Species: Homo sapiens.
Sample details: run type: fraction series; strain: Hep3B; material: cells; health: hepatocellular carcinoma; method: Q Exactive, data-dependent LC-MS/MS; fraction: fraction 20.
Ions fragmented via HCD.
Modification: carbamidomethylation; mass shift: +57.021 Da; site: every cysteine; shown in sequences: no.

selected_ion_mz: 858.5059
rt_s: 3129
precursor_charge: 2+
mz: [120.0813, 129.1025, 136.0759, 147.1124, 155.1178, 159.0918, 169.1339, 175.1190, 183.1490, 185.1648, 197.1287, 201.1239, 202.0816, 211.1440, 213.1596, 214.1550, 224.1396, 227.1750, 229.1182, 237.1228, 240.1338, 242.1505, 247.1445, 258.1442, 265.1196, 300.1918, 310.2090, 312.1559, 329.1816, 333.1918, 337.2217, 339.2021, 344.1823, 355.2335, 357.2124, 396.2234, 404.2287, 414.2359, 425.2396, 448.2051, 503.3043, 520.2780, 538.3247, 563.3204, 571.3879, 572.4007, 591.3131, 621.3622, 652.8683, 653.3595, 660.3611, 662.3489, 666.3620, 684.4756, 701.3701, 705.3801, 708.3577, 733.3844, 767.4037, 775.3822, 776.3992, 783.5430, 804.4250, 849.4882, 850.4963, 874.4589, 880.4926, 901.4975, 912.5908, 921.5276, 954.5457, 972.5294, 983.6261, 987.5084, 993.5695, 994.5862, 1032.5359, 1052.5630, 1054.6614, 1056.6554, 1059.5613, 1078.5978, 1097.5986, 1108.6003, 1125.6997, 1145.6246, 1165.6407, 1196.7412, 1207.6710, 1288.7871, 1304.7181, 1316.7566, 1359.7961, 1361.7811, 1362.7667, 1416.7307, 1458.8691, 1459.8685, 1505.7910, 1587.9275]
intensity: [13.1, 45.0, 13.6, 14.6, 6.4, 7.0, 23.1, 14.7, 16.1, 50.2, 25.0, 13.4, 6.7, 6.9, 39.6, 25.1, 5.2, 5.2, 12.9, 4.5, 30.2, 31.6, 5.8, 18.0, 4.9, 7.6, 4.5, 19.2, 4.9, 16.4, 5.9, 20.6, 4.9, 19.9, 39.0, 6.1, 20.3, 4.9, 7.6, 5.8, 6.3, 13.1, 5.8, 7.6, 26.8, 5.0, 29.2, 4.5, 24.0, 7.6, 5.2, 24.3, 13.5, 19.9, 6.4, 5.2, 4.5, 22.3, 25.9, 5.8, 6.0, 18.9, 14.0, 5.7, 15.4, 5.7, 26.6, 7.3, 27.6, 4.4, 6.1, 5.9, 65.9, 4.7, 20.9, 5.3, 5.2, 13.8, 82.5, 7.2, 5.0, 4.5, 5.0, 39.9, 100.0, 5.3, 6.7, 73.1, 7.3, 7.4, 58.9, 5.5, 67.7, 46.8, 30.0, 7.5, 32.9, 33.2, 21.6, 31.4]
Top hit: KEVYAAAAEVLGLILR
Confidence: 0.99
Formula: C79H134N20O22
Calculated mass: 1714.9982 Da
Precursor error: -0.5 ppm
Share of listed intensity explained: 53%
Cleavages seen: 12 of 15
Protein: DNA-dependent protein kinase catalytic subunit (PRKDC, P78527)
Species: Homo sapiens
Observed mass: 1714.997 Da
Stretches of unproven order: G12-L15
Peak assignments: {"136.0759": "immonium Y", "175.1190": "y1", "185.1648": "int. VL-CO", "201.1239": "int. EV-CO", "213.1596": "int. VL", "227.1750": "int. LI", "229.1182": "int. EV", "240.1338": "b2-H2O", "258.1442": "b2", "339.2021": "b3-H2O", "357.2124": "b3", "520.2780": "b4", "563.3204": "a5", "571.3879": "y5", "591.3131": "b5", "662.3489": "b6", "684.4756": "y6", "733.3844": "b7", "783.5430": "y7", "804.4250": "b8", "849.4882": "precursor-H2O^2", "912.5908": "y8", "983.6261": "y9", "1032.5359": "b10", "1054.6614": "y10", "1125.6997": "y11", "1145.6246": "b11", "1196.7412": "y12", "1359.7961": "y13", "1458.8691": "y14", "1459.8685": "y14 13C", "1587.9275": "y15"}